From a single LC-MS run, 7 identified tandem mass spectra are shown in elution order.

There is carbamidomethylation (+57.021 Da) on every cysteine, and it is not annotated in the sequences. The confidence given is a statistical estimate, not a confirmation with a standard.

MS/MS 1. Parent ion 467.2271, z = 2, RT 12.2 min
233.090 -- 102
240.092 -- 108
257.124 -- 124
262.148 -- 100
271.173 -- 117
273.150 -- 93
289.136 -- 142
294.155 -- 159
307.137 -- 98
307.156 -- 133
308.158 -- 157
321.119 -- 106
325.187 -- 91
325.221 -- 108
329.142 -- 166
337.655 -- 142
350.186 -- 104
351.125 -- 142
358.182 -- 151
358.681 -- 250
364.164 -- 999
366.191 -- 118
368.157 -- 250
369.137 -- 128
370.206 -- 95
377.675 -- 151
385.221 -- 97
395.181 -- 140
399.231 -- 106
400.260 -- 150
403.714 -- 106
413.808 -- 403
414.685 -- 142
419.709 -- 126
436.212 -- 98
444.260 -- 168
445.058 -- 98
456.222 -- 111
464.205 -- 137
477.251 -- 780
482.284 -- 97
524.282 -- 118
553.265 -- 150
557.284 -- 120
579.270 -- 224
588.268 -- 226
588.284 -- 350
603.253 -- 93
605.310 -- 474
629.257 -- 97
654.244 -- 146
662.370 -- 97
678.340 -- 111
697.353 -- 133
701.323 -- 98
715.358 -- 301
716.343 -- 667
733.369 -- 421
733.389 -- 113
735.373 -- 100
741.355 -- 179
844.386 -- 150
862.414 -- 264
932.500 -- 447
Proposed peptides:
#1 AEQQIGCK (prob. 0.99)
Modified residues: only the fixed ones | Precursor mass error: +1.2 ppm | Intensity explained: 36% | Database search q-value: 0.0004
Matched peaks: y3 (364.164) | y4 (477.251) | y6-NH3 (716.343) | y5 (605.310) | y6 (733.369) | y5-NH3 (588.284) | y7 (862.414) | b3 (329.142) | b5-NH3 (553.265) | y2-H2O (289.136)

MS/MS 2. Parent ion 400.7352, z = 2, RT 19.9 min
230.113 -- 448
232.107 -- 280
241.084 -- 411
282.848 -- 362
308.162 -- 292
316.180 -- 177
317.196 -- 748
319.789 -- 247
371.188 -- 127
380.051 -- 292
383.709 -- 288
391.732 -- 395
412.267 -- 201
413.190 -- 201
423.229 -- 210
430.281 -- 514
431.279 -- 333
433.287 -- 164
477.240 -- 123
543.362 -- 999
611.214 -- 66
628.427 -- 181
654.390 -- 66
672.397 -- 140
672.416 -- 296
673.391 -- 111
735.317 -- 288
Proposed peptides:
#1 QEIIAAR (prob. 0.95)
Modified residues: none | Precursor mass error: +0.8 ppm | Intensity explained: 51% | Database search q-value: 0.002
Matched peaks: y5 (543.362) | y3 (317.196) | y4 (430.281) | a2 (230.113) | b2-NH3 (241.084) | p-H2O++ (391.732) | y4-H2O (412.267) | y6 (672.397) | b3 (371.188) | y6-H2O (654.390)

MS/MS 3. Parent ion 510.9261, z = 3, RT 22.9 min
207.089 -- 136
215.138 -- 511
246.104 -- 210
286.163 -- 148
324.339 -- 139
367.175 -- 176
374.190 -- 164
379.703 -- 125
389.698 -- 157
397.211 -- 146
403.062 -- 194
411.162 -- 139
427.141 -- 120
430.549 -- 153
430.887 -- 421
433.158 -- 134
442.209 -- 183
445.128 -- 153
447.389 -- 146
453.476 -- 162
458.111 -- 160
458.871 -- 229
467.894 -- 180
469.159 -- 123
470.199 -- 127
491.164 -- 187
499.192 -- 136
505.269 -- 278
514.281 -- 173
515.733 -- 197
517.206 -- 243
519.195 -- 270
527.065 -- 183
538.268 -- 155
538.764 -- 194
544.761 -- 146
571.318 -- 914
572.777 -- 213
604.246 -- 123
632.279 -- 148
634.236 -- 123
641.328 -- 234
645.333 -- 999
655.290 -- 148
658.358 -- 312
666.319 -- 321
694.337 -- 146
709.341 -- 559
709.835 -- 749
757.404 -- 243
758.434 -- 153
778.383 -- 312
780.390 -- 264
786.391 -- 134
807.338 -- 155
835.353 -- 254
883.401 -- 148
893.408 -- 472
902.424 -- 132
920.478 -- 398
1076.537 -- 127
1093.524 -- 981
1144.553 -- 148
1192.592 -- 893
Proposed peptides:
#1 LSGTDHYVSPAVER (prob. 0.90)
Modified residues: none | Precursor mass error: +5.9 ppm | Intensity explained: 16% | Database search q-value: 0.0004
Matched peaks: y5 (571.318) | y13++ (709.341) | y8 (920.478) | y6 (658.358) | y6-NH3 (641.328) | y5++ (286.163)
Probably mixed in: LEPVTVDHHDELK (3+, m/z 511.26): y6 (778.383) | y7 (893.408) | y9 (1093.524) | y10 (1192.592)

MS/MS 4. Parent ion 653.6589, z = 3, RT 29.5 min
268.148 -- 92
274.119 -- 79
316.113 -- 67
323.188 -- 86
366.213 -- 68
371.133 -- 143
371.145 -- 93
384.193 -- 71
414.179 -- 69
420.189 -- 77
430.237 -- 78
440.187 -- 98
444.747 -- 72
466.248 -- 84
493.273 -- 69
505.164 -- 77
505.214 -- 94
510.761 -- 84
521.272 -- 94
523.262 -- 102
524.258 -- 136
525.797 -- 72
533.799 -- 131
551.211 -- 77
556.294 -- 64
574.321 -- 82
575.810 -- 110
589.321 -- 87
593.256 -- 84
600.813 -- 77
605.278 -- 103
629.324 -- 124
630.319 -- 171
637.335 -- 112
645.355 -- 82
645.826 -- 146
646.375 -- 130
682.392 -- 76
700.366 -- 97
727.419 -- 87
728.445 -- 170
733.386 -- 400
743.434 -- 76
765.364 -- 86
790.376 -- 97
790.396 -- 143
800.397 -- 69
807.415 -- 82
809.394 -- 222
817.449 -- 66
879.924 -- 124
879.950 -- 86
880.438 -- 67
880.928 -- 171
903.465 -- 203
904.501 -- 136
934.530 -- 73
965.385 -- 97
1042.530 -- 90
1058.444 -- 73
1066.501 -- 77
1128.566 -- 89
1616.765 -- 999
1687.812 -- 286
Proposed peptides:
#1 SLAASMAAGASHSDAIGQVSK (prob. 0.90)
Modified residues: none | Precursor mass error: +1.1 ppm | Intensity explained: 24% | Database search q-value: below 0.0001
Matched peaks: y17 (1616.765) | y18 (1687.812) | y19++ (879.924) | y10++ (521.272) | y11 (1128.566) | y16++ (765.364) | b5 (430.237) | y8 (817.449)

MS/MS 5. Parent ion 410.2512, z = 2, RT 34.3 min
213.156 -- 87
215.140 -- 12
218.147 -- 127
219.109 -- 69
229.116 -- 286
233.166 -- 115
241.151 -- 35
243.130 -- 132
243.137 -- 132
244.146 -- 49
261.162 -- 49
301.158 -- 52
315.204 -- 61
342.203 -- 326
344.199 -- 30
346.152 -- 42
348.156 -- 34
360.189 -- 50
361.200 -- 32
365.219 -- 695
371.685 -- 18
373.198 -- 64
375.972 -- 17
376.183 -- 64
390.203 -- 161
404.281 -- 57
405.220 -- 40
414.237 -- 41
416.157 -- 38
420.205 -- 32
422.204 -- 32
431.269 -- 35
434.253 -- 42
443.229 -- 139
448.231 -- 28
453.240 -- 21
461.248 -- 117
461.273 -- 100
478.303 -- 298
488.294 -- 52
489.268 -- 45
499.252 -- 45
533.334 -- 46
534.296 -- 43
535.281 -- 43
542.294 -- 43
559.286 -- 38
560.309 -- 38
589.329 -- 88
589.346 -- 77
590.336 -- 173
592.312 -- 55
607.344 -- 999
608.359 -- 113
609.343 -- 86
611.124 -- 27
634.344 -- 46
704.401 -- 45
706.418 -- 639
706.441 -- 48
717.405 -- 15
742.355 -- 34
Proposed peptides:
#1 LVEIFAK (prob. 0.99)
Modified residues: none | Precursor mass error: -2.9 ppm | Intensity explained: 60% | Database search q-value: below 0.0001
Matched peaks: y5 (607.344) | y3 (365.219) | y6 (706.418) | b3 (342.203) | y4 (478.303) | int(VE) (229.116) | int(EIF) (390.203) | y2 (218.147) | int(IF-CO) (233.166) | y4-NH3 (461.273) | y5-H2O (589.329) | int(IF) (261.162) | int(VEIF) (489.268)

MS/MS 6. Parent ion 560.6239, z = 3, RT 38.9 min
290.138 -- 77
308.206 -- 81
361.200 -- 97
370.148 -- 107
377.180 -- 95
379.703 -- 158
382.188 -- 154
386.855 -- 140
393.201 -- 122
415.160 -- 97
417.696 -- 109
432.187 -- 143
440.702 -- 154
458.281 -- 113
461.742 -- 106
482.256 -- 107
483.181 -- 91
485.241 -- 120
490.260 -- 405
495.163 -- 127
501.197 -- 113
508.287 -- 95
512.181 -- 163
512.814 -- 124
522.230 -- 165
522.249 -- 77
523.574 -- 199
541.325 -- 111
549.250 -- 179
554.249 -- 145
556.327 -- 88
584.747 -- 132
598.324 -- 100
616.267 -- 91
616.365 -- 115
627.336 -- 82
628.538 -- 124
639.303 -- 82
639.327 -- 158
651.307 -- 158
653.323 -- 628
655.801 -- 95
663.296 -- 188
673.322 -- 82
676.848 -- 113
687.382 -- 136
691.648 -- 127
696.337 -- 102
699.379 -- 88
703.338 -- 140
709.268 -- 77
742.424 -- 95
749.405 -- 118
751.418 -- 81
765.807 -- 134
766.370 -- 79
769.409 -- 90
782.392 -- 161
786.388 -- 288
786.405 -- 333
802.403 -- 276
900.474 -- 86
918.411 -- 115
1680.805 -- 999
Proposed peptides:
#1 AVVHTMFIQYLSDR (prob. 0.90)
Modified residues: none | Precursor mass error: -0.1 ppm | Intensity explained: 19% | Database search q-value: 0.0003
Matched peaks: y5 (653.323) | y4 (490.260) | b7 (786.405) | b6 (639.327) | y6-H2O++ (382.188) | y3 (377.180) | b5 (508.287)

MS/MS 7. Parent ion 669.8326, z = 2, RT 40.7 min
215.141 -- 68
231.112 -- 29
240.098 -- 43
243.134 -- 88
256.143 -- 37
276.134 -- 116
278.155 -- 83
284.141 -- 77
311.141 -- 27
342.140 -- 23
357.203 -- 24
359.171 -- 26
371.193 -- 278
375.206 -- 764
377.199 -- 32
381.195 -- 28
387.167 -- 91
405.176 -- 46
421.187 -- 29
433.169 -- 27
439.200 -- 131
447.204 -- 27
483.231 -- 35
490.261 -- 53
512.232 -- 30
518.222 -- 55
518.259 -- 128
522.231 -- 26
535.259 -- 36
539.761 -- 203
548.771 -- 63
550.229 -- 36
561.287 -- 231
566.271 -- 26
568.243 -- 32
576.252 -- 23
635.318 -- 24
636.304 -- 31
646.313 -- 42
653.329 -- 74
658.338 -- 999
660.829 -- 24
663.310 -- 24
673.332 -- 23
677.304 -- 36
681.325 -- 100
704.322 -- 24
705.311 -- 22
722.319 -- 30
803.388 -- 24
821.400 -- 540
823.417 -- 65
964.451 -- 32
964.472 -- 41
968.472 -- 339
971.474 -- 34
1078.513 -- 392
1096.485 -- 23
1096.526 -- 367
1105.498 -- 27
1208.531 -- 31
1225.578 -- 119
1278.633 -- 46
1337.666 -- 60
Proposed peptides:
#1 LEQFYPWPMK (prob. 0.99)
Modified residues: none | Precursor mass error: +2.1 ppm | Intensity explained: 75% | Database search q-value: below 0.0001
Matched peaks: y5 (658.338) | y3 (375.206) | y6 (821.400) | y8 (1096.526) | y7 (968.472) | b3 (371.193) | y4 (561.287) | int(QFY) (439.200) | b4 (518.259) | y9 (1225.578) | int(QF) (276.134) | b5 (681.325) | int(EQF-H2O) (387.167) | b2 (243.134) | y2 (278.155) | int(PW) (284.141) | a5 (653.329) | a2 (215.141) | y8++ (548.771) | int(EQF) (405.176) | int(PW-CO) (256.143) | b7 (964.451) | int(EQFY) (568.243) | y9-NH3 (1208.531) | int(PWPM) (512.232) | int(PWP) (381.195) | int(YPW) (447.204) | int(FY) (311.141) | p-H2O++ (660.829) | b5-H2O (663.310)

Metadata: Species sampled: Caulobacter vibrioides NA1000. Sample details: strain: NA1000; material: whole cells. Proteins were digested with trypsin. The instrument in this experiment was timsTOF Pro.